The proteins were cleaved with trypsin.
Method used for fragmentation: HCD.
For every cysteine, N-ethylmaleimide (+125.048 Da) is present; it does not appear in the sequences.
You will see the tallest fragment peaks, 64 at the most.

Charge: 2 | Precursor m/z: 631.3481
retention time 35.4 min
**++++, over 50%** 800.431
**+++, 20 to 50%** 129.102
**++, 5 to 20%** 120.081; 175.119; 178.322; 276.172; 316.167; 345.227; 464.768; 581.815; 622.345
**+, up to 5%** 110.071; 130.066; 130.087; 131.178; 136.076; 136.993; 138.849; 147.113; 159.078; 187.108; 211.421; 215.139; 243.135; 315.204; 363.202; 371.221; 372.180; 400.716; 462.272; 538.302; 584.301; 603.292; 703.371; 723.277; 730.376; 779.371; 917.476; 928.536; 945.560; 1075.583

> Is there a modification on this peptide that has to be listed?
None to report.

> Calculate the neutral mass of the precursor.
Result 1260.682 Da; calc: (m/z − 1.00728) × 2.

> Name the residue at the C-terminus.
Arginine (R).

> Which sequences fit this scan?
- VSFKPGSVDGIR, near certain

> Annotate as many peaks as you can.
y_8: 800.431
internal FK: 276.172
imm(F): 120.081
y_11(2+): 581.815
y_3: 345.227
precursor-H2O(2+): 622.345
b_3-H2O: 316.167
y_9(2+): 464.768
y_1: 175.119
y_9: 928.536
y_10(2+): 538.302
y_10: 1075.583
b_7: 703.371
b_9: 917.476
internal SFK: 363.202
y_8(2+): 400.716
b_2: 187.108
b_4: 462.272

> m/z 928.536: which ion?
m/z 928.536 is labelled y_9, which refers to the last 9 residues (KPGSVDGIR), charge 1+.

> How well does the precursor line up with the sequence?
A theoretical m/z of 631.3486 puts the error at -0.8 ppm.

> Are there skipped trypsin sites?
No missed sites.